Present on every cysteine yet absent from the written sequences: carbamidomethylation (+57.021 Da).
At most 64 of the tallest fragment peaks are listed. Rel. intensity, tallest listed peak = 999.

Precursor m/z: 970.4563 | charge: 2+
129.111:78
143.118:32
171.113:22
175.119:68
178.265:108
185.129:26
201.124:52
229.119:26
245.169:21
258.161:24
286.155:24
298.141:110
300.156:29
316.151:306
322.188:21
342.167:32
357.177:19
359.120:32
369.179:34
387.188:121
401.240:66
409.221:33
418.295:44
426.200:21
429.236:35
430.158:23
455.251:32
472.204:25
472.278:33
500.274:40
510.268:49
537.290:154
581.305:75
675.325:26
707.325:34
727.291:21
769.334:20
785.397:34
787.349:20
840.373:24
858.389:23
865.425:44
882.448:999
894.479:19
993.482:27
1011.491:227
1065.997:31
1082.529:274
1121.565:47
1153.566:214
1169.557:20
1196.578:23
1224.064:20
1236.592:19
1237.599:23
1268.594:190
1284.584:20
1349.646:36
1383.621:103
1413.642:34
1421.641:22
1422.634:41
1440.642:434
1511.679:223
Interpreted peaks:
- 882.448: y8
- 1440.642: y14
- 316.151: b3
- 1082.529: y10
- 1011.491: y9
- 1511.679: y15
- 1153.566: y11
- 1268.594: y12
- 387.188: int. SDLA
- 298.141: b3-18
- 1383.621: y13
- 581.305: y5
- 175.119: y1
- 401.240: a4
- 201.124: b2
- 510.268: y4
- 865.425: y8-17
- 1422.634: y14-18
- 500.274: b5
- 429.236: b4
- 785.397: y7
- 369.179: int. AAEP
- 472.278: a5
- 409.221: y3
- 359.120: int. AGDD
- 300.156: int. DLA
- 993.482: y9-18
- 229.119: int. DL
- 185.129: int. LA
- 840.373: b9-18
- 858.389: b9
- 322.188: y2
- 769.334: b8-18
- 787.349: b8
- 357.177: int. DLAG
Possible peptides:
1. LSDLAGDDAAEPGFATSFR - firm, 99%
PTMs: none | Elemental formula: C84H126N22O31 | Theoretical neutral mass: 1938.8959 Da | Precursor error: +1.1 ppm | Bond coverage: 16 of 18 | Observed mass: 1938.898 Da

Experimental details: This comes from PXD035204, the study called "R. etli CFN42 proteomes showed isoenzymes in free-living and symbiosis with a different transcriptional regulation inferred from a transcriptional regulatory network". This one is from Rhizobium etli CFN 42. Protein digestion was performed with trypsin. Mass spectrometer: LTQ. Fragmentation method: HCD.